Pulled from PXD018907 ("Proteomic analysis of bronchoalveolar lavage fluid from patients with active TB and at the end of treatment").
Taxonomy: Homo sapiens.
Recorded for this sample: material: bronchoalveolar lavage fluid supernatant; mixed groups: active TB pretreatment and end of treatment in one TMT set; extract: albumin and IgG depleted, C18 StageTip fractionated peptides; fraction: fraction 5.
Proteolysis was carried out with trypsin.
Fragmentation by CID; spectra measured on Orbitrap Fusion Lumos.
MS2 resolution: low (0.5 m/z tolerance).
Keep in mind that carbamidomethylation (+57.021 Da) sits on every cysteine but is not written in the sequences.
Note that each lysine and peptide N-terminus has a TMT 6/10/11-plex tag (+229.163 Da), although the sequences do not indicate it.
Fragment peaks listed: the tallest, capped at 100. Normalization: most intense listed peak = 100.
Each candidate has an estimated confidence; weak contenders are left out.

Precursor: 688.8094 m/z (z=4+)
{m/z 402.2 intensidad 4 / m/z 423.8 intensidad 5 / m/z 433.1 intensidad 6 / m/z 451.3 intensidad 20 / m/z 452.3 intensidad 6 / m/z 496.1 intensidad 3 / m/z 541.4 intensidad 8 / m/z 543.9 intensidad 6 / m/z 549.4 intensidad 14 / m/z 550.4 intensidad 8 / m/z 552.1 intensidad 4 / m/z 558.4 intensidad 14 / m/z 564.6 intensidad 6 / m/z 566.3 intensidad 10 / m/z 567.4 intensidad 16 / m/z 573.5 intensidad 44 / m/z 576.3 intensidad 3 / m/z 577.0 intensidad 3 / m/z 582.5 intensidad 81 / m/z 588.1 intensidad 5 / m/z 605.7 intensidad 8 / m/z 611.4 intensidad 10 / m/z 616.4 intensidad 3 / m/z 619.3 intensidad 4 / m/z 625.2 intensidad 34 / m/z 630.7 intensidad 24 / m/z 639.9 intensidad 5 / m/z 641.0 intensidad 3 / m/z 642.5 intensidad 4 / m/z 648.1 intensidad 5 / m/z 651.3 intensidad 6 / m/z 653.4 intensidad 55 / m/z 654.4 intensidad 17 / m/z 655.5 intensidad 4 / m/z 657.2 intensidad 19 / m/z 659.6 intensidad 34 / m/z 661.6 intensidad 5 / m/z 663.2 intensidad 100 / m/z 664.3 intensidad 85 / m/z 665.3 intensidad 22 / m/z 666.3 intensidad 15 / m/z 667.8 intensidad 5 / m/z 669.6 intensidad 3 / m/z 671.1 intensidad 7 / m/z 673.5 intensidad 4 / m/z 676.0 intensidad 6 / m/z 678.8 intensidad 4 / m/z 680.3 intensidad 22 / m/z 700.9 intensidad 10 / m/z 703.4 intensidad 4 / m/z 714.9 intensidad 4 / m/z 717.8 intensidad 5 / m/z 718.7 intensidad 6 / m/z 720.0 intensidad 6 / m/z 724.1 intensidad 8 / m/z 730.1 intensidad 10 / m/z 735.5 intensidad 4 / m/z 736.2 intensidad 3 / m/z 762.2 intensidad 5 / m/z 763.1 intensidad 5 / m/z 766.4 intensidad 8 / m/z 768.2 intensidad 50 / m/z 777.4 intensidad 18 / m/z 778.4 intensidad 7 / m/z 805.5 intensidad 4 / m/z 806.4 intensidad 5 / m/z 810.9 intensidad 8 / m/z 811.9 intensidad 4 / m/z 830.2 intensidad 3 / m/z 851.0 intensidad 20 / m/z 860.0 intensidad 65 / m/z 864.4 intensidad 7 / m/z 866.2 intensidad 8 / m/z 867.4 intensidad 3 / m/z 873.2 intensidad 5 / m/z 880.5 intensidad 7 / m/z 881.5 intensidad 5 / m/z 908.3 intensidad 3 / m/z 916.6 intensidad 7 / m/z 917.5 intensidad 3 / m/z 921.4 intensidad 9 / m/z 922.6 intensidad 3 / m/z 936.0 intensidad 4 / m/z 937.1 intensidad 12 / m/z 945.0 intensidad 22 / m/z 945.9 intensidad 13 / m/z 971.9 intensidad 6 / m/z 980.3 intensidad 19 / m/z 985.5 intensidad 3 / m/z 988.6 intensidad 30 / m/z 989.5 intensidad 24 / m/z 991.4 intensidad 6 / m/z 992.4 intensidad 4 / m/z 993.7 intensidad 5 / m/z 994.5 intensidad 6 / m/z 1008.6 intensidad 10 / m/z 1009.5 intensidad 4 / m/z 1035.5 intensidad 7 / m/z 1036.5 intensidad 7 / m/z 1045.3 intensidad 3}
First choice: DGFDISGNPWICDQNLSDLYR + a calcium ion in place of two protons (+37.947 Da) (site open), probability 90%
Species: Homo sapiens | Precursor neutral mass: 2751.208 Da
What each peak is: {"y5": 653.4, "b10++": 659.6, "y16++": 988.6, "y15++": 945.0, "y3": 451.3, "b5": 777.4, "y5 isotope": 654.4, "b3": 549.4, "b14++": 937.1, "y4": 566.3, "y8": 1008.6, "b7": 921.4, "y6": 766.4, "b5 isotope": 778.4, "y7": 880.5, "b8": 1035.5, "y3 isotope": 452.3, "y7 isotope": 881.5, "y8 isotope": 1009.5, "b2": 402.2, "b7 isotope": 922.6}